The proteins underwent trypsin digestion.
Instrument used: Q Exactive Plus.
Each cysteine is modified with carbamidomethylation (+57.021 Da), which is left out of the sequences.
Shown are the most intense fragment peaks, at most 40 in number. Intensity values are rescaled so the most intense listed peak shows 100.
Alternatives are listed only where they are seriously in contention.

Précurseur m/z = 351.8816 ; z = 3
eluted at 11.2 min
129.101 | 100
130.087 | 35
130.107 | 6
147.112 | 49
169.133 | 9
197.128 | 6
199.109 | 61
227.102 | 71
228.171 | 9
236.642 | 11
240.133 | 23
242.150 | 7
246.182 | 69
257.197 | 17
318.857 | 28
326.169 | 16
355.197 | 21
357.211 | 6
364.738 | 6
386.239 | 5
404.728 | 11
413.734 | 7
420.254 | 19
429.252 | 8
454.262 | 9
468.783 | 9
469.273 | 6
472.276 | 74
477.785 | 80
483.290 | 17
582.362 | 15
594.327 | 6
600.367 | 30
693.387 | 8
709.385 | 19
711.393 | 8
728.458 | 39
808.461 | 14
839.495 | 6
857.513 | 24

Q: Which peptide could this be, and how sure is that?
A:
1. VPEKKPEVK | 0.99

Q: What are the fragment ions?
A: 147.112 -> y1 | 246.182 -> y2 | 472.276 -> y4 | 236.642 -> y4(2+) | 600.367 -> y5 | 728.458 -> y6 | 364.738 -> y6(2+) | 857.513 -> y7 | 429.252 -> y7(2+) | 477.785 -> y8(2+) | 318.857 -> y8(3+) | 197.128 -> b2 | 326.169 -> b3 | 454.262 -> b4 | 582.362 -> b5 | 808.461 -> b7 | 404.728 -> b7(2+) | 129.101 -> y1-18 | 130.087 -> y1-17 | 228.171 -> y2-18 | 357.211 -> y3-18 | 839.495 -> y7-18 | 420.254 -> y7-18(2+) | 468.783 -> y8-18(2+) | 469.273 -> y8-17(2+) | 169.133 -> a2 | 199.109 -> int PE-28 | 227.102 -> int PE | 257.197 -> int KK | 355.197 -> int PEK | 386.239 -> int EKK | 483.290 -> int PEKK | 709.385 -> int PEKKPE | 130.107 -> y1-18 iso1